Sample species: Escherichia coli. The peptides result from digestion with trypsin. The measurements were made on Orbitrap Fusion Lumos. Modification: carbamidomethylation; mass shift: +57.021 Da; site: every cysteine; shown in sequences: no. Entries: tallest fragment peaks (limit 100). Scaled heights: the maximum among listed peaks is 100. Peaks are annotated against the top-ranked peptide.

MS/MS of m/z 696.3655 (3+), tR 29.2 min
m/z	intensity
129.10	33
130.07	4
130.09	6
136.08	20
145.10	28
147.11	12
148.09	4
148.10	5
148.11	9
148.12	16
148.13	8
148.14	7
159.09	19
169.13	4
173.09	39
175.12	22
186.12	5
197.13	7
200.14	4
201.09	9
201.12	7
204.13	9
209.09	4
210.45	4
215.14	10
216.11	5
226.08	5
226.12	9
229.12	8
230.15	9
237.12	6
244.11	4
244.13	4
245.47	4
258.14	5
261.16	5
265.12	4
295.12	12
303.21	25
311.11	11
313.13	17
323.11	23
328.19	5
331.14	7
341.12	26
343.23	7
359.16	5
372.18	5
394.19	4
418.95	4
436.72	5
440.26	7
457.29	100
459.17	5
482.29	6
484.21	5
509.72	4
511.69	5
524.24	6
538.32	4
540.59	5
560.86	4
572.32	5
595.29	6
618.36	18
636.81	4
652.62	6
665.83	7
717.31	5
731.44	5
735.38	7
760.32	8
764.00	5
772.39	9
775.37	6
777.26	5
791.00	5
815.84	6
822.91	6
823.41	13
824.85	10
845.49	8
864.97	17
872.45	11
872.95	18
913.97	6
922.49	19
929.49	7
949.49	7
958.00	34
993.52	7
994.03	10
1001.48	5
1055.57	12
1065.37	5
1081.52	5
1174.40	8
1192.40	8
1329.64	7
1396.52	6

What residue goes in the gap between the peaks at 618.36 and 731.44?
Spacing 113.08 -> leucine or isoleucine (L/I), residue mass 113.08.

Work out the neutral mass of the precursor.
2086.075 Da, from (m/z − 1.00728) × 3.

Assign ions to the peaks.
y1 +R 175.12, y2 +K 303.21, y5 +SID 618.36, y6 +I 731.44, y7 +N 845.49, y17^2 864.97, y18^2 +D 922.49, y19^2 +A 958.00, y20^2 +A 993.52, b2 +TA 173.09, b3 +A 244.13, b4 +D 359.16, b8 772.39, b16^2 735.38, y18-17^2 913.97, y19-17^2 949.49, b3-18 226.12, a2 145.10, y20^2 iso1 994.03

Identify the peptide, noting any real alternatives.
TAADSGRLPTGSGANISIDKR, probability 99%

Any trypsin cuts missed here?
2; cleavage was missed after R7 and K20.